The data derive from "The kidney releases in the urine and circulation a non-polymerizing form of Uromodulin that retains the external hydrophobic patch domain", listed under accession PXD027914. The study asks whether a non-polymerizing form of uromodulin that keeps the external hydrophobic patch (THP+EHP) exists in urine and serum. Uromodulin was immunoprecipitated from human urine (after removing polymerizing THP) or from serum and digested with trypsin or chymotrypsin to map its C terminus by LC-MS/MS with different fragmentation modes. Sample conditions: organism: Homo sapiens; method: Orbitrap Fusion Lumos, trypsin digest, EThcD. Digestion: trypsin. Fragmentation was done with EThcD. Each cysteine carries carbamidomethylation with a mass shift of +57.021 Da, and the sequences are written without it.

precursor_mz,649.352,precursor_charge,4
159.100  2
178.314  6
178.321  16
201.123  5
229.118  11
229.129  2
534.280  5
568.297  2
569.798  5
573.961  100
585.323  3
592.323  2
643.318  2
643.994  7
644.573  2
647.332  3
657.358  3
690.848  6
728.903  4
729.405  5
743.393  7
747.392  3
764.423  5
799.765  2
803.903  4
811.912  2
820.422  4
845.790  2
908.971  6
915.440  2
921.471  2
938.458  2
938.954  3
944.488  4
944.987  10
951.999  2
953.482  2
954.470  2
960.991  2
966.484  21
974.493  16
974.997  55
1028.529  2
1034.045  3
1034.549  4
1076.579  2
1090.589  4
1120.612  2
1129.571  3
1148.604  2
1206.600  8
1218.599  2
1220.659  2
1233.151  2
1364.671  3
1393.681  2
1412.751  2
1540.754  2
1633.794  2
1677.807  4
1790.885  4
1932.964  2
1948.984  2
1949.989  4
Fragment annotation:
728.903  y15²⁺
764.423  y16²⁺
592.323  z12²⁺
954.470  b8
229.129  c2
1412.751  c13
1034.045  c20²⁺
1090.589  c21²⁺
1233.151  c24²⁺
585.323  y6-NH3
729.405  y15²⁺ M+1
1034.549  c20²⁺ M+1
Top candidate: NPQVLDTWLAGVTTVDGKPGLDAVK - high, 90%
Elemental formula: C116H188N30O37
Theoretical neutral mass: 2593.3752 Da
Intensity explained: 9%
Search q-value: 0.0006
Order not shown by the fragments: N1-P2, Q3-W8, G11-T13, T14-G20, D22-V24